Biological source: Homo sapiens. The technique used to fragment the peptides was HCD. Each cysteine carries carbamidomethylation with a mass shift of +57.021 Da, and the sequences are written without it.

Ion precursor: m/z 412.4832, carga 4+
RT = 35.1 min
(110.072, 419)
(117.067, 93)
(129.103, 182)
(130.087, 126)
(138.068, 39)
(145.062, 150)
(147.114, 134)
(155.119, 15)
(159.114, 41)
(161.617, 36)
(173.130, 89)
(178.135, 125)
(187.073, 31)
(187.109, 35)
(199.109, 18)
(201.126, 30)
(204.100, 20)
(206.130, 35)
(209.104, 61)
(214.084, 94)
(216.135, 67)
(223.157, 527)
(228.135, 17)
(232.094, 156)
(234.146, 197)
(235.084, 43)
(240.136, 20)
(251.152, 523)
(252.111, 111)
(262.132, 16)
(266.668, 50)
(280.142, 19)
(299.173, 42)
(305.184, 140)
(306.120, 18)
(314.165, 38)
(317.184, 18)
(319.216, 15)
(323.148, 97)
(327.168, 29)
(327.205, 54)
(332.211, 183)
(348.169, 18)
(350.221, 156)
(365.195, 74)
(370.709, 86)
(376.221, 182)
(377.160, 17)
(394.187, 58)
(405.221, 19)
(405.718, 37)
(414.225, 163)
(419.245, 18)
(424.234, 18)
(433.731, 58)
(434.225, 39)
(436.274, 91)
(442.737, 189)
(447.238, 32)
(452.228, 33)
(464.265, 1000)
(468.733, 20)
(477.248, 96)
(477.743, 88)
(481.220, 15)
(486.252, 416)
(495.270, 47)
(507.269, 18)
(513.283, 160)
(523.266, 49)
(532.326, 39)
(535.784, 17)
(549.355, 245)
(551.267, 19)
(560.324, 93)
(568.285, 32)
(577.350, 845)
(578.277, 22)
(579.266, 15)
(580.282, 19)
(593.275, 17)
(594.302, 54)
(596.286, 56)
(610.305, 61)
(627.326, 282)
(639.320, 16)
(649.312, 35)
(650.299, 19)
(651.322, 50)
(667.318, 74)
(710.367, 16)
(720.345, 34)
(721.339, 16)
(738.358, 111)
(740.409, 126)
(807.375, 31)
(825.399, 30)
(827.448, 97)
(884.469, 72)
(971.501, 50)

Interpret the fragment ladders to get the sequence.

Precursor m/z = 412.4832, charge = 4+, neutral mass = 1645.904 Da.

y ions, from the C-terminus, starting at water plus a proton (19.018):
y1 147.114: +128.096 = K
y2 234.146: +87.032 = S
y3 305.184: +71.038 = A
y4 376.221: +71.037 = A
y5 513.283: +137.062 = H
y6 627.326: +114.043 = N
y7 740.409: +113.083 = L/I
y8 827.448: +87.039 = S
y9 884.469: +57.021 = G
y10 971.501: +87.032 = S
The whole peptide (MH+) lies 675.41 above the last y ion, matching a gap that this step does not resolve

b ladder (N-terminus first), start = proton (1.007):
b2 251.152: +250.145 = maybe H + L/I; order not shown
b3 350.221: +99.069 = V
b4 464.265: +114.044 = N
b5 577.350: +113.085 = L/I

The complement of y 971.501 lies 99.07 from b 577.350: V

What the steps support is (250.145 Da)VNLVSGSLNHAASK; they leave the rest open. L stands for leucine or isoleucine, which have the same mass.

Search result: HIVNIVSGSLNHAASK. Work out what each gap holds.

250.145 = HI (calculated 250.143)
Calculated mass 1645.890 Da; observed 1645.904 Da.

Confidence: very strong
Matched peaks: y1 147.114; y2 234.146; y3 305.184; y4 376.221; y5 513.283; y6 627.326; y6++ 314.165; y7 740.409; y7++ 370.709; y8 827.448; y8++ 414.225; y9 884.469; y9++ 442.737; y10 971.501; y10++ 486.252; y11++ 535.784; b2 251.152; b3 350.221; b4 464.265; b5 577.350; y1-H2O 129.103; y1-NH3 130.087; y2-H2O 216.135; y5-H2O 495.270; y6-NH3 610.305; y8-H2O++ 405.221; y9-H2O++ 433.731; y9-NH3++ 434.225; y10-H2O++ 477.248; y10-NH3++ 477.743; b3-H2O 332.211; b4-NH3 447.238; b5-NH3 560.324; a2 223.157; a5 549.355; internal SG-CO 117.067; internal SG 145.062; internal VS-CO 159.114; internal SL-CO 173.130; internal VS 187.109; internal SL 201.126; internal HA 209.104; internal SGS-H2O 214.084; internal NI 228.135; internal SGS 232.094; internal NH 252.111; internal HAA 280.142; internal NHA 323.148; internal IVN 327.205; internal LNH 365.195; internal NHAA 394.187; internal SLNH 452.228; imm(H) 110.072